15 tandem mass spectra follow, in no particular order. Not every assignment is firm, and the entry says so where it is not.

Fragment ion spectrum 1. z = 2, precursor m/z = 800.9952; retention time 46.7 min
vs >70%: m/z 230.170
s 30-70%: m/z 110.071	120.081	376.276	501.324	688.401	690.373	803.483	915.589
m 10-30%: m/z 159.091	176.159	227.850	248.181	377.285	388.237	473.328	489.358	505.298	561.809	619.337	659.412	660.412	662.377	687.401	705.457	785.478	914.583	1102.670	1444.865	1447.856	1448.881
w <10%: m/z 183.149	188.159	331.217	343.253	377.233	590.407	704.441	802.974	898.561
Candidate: [TMT6plex]-TGLWPINTLK[TMT6plex] (high, 99%)
Elemental formula: C70[13C]8H127N15[15N]2O18
Error: +0.3 ppm
Fragment matches:
230.170  cleaved tag
501.324  b3
376.276  y1
388.237  b2
914.583  y6
687.401  b4
473.328  a3
489.358  y2
159.091  W immonium
331.217  b1
590.407  y3
704.441  y4

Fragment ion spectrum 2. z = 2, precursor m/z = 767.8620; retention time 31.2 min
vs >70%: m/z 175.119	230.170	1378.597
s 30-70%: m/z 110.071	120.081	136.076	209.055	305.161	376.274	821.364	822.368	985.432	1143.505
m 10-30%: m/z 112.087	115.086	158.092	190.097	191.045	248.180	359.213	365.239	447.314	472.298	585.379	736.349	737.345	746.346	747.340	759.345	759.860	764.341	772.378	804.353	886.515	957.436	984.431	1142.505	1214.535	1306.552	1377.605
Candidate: [TMT6plex]-EGYYGYTGAFR + a sodium ion in place of a proton (+21.982 Da) (site open) (fairly high, 90%)
Fragment matches:
230.170  cleaved tag
175.119  y1
136.076  Y immonium
120.081  F immonium
821.364  b5
305.161  y2-NH3
158.092  y1-NH3
764.341  b4
759.345  prec-NH3(2+)
984.431  b6
736.349  a4
112.087  R-NH3 immonium
1142.505  b8

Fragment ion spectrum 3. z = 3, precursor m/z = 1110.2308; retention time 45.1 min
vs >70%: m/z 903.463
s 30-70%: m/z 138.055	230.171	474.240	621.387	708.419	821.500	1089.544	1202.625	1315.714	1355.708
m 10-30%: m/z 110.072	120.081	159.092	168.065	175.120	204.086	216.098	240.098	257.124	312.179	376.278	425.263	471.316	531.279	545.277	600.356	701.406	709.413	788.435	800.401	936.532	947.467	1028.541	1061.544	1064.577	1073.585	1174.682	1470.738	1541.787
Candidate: [TMT6plex]-LQETSN[Deamidated]WLLSQQQADGSFQDLSPVIHR picked at isotope +1 (fairly high, 85%); alternatively another sequence or form (very low, 15%)
Elemental formula: C143[13C]4H228N39[15N]O48
Fragment matches:
903.463  b6
1089.544  b7
821.500  y7
1202.625  b8
621.387  y5
230.171  cleaved tag
1315.714  b9
1355.708  y12
708.419  y6
175.120  y1
936.532  y8
788.435  b5
701.406  b4
312.179  y2
216.098  int(SQ)
471.316  b2
425.263  y3
1541.787  y14
159.092  W immonium
120.081  F immonium
600.356  b3
1061.544  a7
1064.577  y9
1470.738  y13
110.072  H immonium
257.124  int(QQ)

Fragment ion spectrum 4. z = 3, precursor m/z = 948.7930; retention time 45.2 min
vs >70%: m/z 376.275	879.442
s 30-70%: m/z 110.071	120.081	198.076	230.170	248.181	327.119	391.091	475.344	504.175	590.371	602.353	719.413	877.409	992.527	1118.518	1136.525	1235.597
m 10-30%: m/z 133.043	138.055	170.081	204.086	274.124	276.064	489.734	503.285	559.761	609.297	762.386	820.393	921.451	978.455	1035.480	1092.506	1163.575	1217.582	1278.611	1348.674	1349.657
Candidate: [TMT6plex]-IC[Carbamidomethyl]VC[Carbamidomethyl]DTGTVLC[Carbamidomethyl]DDIIC[Carbamidomethyl]EDVK[TMT6plex] picked at isotope +1 (high, 99%)
Elemental formula: C112[13C]8H201N27[15N]2O41S4
Fragment matches:
376.275  y1
879.442  y5
230.170  cleaved tag
992.527  y6
475.344  y2
1118.518  b8-H2O
1136.525  b8
877.409  b5
391.091  int(C[Carbamidomethyl]DD)
590.371  y3
1235.597  b9
719.413  y4
602.353  b3
504.175  int(LC[Carbamidomethyl]DD)
133.043  C(cam) immonium
1348.674  b10
762.386  b4
1217.582  b9-H2O
1035.480  b7
503.285  b2
978.455  b6
274.124  int(LC[Carbamidomethyl])
276.064  int(C[Carbamidomethyl]D)

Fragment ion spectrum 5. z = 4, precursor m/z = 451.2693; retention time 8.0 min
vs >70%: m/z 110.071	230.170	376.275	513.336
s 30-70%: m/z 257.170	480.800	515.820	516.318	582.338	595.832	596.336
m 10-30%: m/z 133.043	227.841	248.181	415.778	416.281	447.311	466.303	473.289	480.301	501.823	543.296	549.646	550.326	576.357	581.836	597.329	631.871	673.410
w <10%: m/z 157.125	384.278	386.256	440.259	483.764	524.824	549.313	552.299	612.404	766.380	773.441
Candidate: [TMT6plex]-KDK[TMT6plex]EAC[Carbamidomethyl]VHK[TMT6plex] (medium, 65%); alternatively K[TMT6plex]DK[TMT6plex]EAC[Carbamidomethyl]VHK[TMT6plex] (very low, 30%)
Fragment matches for the first candidate:
110.071  H immonium
376.275  y1
230.170  cleaved tag
513.336  y2
596.336  b6(2+) isotope
257.170  y2(2+)
595.832  b6(2+)
515.820  b5(2+)
480.301  b4(2+)
133.043  C(cam) immonium
473.289  b2
415.778  b3(2+)
612.404  y3

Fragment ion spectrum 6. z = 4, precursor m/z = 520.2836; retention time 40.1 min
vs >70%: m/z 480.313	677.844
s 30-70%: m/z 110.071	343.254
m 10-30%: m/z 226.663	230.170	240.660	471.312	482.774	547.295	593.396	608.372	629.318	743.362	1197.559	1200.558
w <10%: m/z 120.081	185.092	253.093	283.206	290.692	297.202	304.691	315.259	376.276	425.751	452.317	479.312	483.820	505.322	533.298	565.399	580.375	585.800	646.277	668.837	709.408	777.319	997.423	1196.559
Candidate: [TMT6plex]-IHIMPSLNPDGFEK[TMT6plex] with a sodium ion in place of a proton (+21.982 Da) (unlocalised) (fairly high, 90%)
Fragment matches:
480.313  b2
677.844  y10(2+)
110.071  H immonium
343.254  b1
629.318  y9(2+)
230.170  cleaved tag
240.660  b2(2+)
593.396  b3
743.362  y11(2+)
376.276  y1
315.259  a1
452.317  a2
709.408  y4
646.277  int(PSLNPD[Cation:Na])
120.081  F immonium
505.322  y2
585.800  y8(2+)
297.202  b3(2+)
668.837  y10-H2O(2+)
185.092  int(PS)
565.399  a3

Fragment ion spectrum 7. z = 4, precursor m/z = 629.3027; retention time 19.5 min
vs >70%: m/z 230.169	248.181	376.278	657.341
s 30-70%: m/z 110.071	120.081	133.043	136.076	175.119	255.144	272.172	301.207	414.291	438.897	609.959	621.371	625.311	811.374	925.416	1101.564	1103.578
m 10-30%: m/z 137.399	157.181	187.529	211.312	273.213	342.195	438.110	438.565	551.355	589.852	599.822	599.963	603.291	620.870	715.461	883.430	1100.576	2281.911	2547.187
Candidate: [TMT6plex]-AIHC[Carbamidomethyl]PRPHDFENGEYW[Trp->Kynurenin]PR (fairly high, 90%)
Elemental formula: C109[13C]4H161N32[15N]O31S
Error: -1.8 ppm
Fragment matches:
230.169  cleaved tag
657.341  b9(2+)
110.071  H immonium
414.291  b2
625.311  y4
272.172  y2
133.043  C(cam) immonium
255.144  y2-NH3
120.081  F immonium
175.119  y1
136.076  Y immonium
301.207  b1
811.374  y6
925.416  y7
599.822  b8(2+)
438.565  b9(3+)
273.213  a1
551.355  b3

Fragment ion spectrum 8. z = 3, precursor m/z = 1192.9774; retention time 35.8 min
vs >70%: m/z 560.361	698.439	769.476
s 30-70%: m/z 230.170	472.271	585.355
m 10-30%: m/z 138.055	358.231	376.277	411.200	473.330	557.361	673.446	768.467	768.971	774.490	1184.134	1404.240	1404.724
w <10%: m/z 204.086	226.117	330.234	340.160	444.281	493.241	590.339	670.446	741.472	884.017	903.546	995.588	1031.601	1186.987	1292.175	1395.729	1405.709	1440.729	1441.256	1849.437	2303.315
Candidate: [TMT6plex]-QNLLAPQNAVSSEETNDFK[TMT6plex]QETLPSK[TMT6plex] picked at isotope +1 (medium, 80%); alternatively [TMT6plex]-QNLLAPQNAVSSEETN[Deamidated]DFK[TMT6plex]QETLPSK[TMT6plex] (very low, 5%)
Fragment matches for the first candidate:
769.476  b5
698.439  b4
560.361  y3
585.355  b3
230.170  cleaved tag
472.271  b2
557.361  a3
768.971  y9(2+) isotope
768.467  y9(2+)
376.277  y1
673.446  y4
774.490  y5
411.200  int(APQN)
1404.240  y21(2+)
358.231  b1
226.117  int(PQ)
670.446  a4
1031.601  y7
444.281  a2
340.160  int(PQN)
1186.987  prec-NH3(3+)
1395.729  y21-NH3(2+)
330.234  a1
903.546  y6

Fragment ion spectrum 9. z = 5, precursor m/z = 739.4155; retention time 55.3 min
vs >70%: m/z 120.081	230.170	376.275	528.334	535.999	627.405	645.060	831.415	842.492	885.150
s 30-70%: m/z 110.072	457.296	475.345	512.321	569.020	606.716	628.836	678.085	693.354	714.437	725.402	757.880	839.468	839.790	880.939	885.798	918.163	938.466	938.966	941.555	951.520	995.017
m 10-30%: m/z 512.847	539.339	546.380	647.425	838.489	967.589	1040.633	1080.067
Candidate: [TMT6plex]-NLAVSQVVHK[TMT6plex]AVLDVFEEGTEASAATAVK[TMT6plex] and a sodium ion in place of a proton (+21.982 Da), position not fixed by the fragments (fairly high, 90%)
Fragment matches:
230.170  cleaved tag
376.275  y1
645.060  b14(3+)
528.334  b3
120.081  F immonium
885.150  y21(3+)
831.415  y14(2+)
535.999  b11(3+)
627.405  b4
842.492  b6
569.020  b12(3+)
512.321  b10(3+)
757.880  y13(2+)
693.354  y12(2+)
475.345  y2
628.836  y11(2+)
938.966  y16(2+) isotope
995.017  y17(2+)
941.555  b7
678.085  b15(3+)
880.939  y15(2+)
918.163  y22(3+)
110.072  H immonium
714.437  b5
938.466  y16(2+)
839.468  y20(3+)
457.296  b2
606.716  b13(3+)
1040.633  b8
546.380  y3
647.425  y4
1080.067  y19(2+)

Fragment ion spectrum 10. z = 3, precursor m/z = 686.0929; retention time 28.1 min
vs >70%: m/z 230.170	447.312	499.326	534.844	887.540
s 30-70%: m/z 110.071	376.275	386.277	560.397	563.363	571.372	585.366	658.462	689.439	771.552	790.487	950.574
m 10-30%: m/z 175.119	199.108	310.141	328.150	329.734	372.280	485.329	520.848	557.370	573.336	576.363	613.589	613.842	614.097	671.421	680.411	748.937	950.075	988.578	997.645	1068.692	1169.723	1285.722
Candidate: unidentified

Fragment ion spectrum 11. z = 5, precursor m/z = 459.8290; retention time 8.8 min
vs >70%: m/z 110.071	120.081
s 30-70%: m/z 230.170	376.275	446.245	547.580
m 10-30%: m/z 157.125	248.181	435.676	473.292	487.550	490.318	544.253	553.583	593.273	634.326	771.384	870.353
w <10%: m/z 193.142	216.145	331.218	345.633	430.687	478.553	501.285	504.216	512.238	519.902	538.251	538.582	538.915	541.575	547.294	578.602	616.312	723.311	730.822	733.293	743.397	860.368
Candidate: [TMT6plex]-TDTSHHDQDH[Carbamidomethyl]PTFNK[TMT6plex] (low, 55%); alternatively [TMT6plex]-TDTSHHDQD[Carbamidomethyl]HPTFNK[TMT6plex] (very low, 15%); alternatively [TMT6plex]-TDTSHH[Carbamidomethyl]DQDHPTFNK[TMT6plex] (very low, 5%); alternatively another sequence or form (very low, 25%)
Fragment matches for the first candidate:
120.081  F immonium
110.071  H immonium
230.170  cleaved tag
376.275  y1
446.245  b2
487.550  b10(3+)
771.384  b5
634.326  b4
490.318  y2
473.292  y2-NH3
553.583  b12(3+)
512.238  b7(2+)
616.312  b4-H2O
331.218  b1
730.822  b10(2+)
547.294  b3
519.902  b11(3+)

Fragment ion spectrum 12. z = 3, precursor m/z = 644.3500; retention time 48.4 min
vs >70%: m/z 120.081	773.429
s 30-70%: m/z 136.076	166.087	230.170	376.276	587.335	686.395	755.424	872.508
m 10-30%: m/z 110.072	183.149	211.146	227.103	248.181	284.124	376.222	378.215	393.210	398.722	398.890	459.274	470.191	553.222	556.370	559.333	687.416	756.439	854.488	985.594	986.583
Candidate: [TMT6plex]-QTQVSVLPEGGETPLF (high, 99%)
Elemental formula: C84[13C]4H140N19[15N]O28
Error: +1.6 ppm
Fragment matches:
120.081  F immonium
773.429  b5
587.335  b3
872.508  b6
755.424  b5-H2O
230.170  cleaved tag
686.395  b4
166.087  y1
985.594  b7
211.146  int(LP)
183.149  int(LP-CO)
854.488  b6-H2O
227.103  int(PE)
559.333  a3
376.222  y3
459.274  b2
284.124  int(PEG)

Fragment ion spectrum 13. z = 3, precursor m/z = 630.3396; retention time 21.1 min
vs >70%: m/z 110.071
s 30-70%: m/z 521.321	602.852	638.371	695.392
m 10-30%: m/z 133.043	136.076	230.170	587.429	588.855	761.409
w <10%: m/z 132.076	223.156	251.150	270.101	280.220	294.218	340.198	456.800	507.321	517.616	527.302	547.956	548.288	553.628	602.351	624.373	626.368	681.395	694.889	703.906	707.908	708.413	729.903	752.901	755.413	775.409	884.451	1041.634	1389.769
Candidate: [TMT6plex]-K[TMT6plex]PVEEYANC[Carbamidomethyl]HLA (high, 98%)
Elemental formula: C78[13C]8H135N19[15N]2O24S
Error: +2.7 ppm
Fragment matches:
110.071  H immonium
695.392  b8(2+)
638.371  b7(2+)
602.852  b6(2+)
521.321  b5(2+)
133.043  C(cam) immonium
136.076  Y immonium
587.429  b1
230.170  cleaved tag
456.800  b4(2+)
775.409  b9(2+)
294.218  b1(2+)
251.150  int(HL)
1041.634  b5
223.156  int(HL-CO)
1389.769  b8
340.198  y3

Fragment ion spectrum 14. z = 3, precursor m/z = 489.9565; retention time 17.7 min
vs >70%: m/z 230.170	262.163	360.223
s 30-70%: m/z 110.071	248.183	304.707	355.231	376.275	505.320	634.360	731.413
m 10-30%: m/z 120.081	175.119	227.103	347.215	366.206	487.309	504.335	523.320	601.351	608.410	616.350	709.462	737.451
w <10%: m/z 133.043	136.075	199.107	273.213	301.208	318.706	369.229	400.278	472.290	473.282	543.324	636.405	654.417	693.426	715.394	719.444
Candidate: [TMT6plex]-VH[Carbamidomethyl]LTPEEK[TMT6plex] (medium, 75%); alternatively another sequence or form (very low, 25%)
Fragment matches:
360.223  b4-H2O(2+)
230.170  cleaved tag
262.163  b2(2+)
731.413  y4
376.275  y1
505.320  y2
634.360  y3
110.071  H immonium
523.320  b2
487.309  y2-H2O
608.410  a3
737.451  b4
616.350  y3-H2O
366.206  y4(2+)
227.103  int(PE)
636.405  b3
199.107  int(TP)
369.229  b4(2+)
719.444  b4-H2O
318.706  b3(2+)
473.282  y6(2+)

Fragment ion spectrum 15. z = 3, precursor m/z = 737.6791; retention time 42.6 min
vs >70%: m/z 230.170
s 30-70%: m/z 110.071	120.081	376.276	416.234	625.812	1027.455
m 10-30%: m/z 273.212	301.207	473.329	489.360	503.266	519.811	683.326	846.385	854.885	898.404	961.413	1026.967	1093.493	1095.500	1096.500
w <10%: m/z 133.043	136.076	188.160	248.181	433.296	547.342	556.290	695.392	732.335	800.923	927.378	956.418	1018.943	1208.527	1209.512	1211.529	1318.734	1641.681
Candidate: unassigned

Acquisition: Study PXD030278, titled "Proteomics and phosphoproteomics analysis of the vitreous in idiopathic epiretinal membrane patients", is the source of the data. Source species: Homo sapiens. Sample conditions: material: vitreous humor. Digestion protease: trypsin. MS2 spectra: HCD, acquired on Orbitrap Exploris 480.